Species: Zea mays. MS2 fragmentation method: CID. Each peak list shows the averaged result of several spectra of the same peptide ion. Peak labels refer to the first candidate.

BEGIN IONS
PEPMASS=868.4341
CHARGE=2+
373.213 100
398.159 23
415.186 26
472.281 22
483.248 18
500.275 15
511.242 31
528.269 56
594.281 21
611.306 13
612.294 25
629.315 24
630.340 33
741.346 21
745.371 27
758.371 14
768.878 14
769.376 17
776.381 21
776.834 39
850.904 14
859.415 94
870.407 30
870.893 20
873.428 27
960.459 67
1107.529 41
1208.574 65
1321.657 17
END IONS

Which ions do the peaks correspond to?
373.213 y3 +PTR
472.281 y4 +V
745.371 y7 +DGT
873.428 y8 +Q
960.459 y9 +S
1107.529 y10 +F
1208.574 y11 +T
1321.657 y12 +I
768.878 y14²⁺ +SQ
415.186 b4
528.269 b5 +I
629.315 b6 +T
776.381 b7 +F
398.159 b4-NH3
511.242 b5-NH3
611.306 b6-H2O
612.294 b6-NH3
758.371 b7-H2O
500.275 a5
859.415 precursor-H2O²⁺
769.376 y14²⁺ isotope

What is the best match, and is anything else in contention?
QASQITFSQDGTVPTR
Probability: 99%

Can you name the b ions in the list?
b4, b5, b6 and b7.

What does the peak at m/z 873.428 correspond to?
Peak at m/z 873.428, assigned y8: the last 8 residues (QDGTVPTR), charge 1+.

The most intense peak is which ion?
Peak at m/z 373.213, assigned y3: the last 3 residues (PTR), charge 1+.